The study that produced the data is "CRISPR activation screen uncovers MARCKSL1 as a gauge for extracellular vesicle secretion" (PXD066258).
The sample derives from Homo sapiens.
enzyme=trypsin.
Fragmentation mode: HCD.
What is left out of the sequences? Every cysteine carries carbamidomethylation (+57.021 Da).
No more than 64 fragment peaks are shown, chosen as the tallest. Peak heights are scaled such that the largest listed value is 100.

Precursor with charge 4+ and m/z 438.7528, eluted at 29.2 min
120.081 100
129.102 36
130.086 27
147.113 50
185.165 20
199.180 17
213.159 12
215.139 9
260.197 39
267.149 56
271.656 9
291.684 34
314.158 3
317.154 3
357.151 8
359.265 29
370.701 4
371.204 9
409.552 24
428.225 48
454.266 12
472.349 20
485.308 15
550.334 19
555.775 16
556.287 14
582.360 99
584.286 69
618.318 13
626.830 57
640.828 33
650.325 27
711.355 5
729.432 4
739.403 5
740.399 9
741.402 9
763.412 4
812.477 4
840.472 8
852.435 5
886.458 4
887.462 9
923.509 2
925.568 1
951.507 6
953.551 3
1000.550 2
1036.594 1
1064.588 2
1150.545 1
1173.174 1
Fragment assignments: 147.113 = y1 +K, 260.197 = y2 +L, 359.265 = y3 +V, 472.349 = y4 +I, 550.334 = y9²⁺, 371.204 = b3 +VRD, 428.225 = b4 +G, 555.775 = b9²⁺, 584.286 = b10²⁺ +G, 640.828 = b11²⁺ +I, 129.102 = y1-H2O, 130.086 = y1-NH3, 740.399 = y13-NH3²⁺, 120.081 = b2-NH3²⁺, 1150.545 = b10-NH3, 185.165 = internal-IV-CO, 213.159 = internal-IV
Matches:
1. VRDGPQWRDGIIVLK | very high
PTMs: none
Calculated mass: 1750.9842 Da
Mass error: -1.2 ppm
Matched intensity: 53%
Bonds covered: 9 of 14
Taxon: Homo sapiens